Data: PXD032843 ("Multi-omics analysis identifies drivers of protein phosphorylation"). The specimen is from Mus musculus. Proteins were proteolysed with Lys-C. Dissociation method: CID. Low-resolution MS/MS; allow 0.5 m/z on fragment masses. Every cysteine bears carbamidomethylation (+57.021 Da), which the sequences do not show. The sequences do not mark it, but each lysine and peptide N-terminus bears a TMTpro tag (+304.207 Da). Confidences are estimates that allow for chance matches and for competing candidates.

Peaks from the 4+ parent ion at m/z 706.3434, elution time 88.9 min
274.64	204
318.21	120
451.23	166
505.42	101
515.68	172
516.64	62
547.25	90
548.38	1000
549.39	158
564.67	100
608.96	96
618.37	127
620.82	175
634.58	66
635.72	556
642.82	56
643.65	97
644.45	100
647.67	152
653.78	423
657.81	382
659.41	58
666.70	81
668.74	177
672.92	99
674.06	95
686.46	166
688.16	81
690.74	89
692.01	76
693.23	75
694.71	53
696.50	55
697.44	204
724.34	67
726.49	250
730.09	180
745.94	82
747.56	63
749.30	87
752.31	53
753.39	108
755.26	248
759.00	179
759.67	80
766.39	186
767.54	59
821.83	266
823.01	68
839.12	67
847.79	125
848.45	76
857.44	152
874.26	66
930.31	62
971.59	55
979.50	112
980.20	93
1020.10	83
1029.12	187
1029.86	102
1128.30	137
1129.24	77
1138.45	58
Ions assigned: 451.23 (y1) | 548.38 (y2) | 274.64 (y2++) | 318.21 (y3++) | 766.39 (y4) | 847.79 (y12++) | 618.37 (b3) | 657.81 (b9++) | 821.83 (b12++) | 857.44 (b13++) | 979.50 (b15++) | 1029.12 (b16++) | 1138.45 (b18++) | 930.31 (b15-H3PO4++) | 980.20 (b16-H3PO4++) | 1020.10 (b16-H2O++) | 549.39 (y2 iso1) | 767.54 (y4 iso1)
Proposed peptide: AELGNS(+79.97)GDWSQIADEVMSPK [fairly high]
PTMs: phosphorylation on S6; Chemical formula: C106[13C]14H191N26[15N]4O43PS; Precursor error: -1.6 ppm; Explained intensity: 39%; Backbone bonds with an ion: 10 of 19; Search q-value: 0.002; Protein match: Villin-1 (Vil1, Q62468); Residues: 730-749; Protein's organism: Mus musculus; Neutral mass: 2821.344 Da